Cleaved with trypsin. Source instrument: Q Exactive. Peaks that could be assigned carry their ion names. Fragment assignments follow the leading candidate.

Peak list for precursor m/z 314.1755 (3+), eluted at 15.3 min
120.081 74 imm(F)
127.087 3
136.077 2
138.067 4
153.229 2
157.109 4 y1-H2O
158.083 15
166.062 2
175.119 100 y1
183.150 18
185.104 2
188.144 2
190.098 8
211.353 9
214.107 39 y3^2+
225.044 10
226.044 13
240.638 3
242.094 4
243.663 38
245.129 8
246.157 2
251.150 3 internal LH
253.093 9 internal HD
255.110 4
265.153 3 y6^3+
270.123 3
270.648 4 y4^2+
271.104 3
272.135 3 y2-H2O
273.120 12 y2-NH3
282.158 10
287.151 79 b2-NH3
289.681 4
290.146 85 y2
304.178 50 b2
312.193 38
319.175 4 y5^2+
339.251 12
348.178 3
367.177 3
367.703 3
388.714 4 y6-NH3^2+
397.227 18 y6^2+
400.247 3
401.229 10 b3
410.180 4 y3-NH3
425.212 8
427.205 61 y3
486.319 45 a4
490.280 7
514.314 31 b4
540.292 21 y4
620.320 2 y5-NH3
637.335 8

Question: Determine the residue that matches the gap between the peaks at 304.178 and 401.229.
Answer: Delta = 97.051; match: proline (P) (residue mass 97.053).

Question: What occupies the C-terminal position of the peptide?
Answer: R, that is, arginine.

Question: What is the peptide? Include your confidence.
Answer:
1. FRPLHDR (0.99)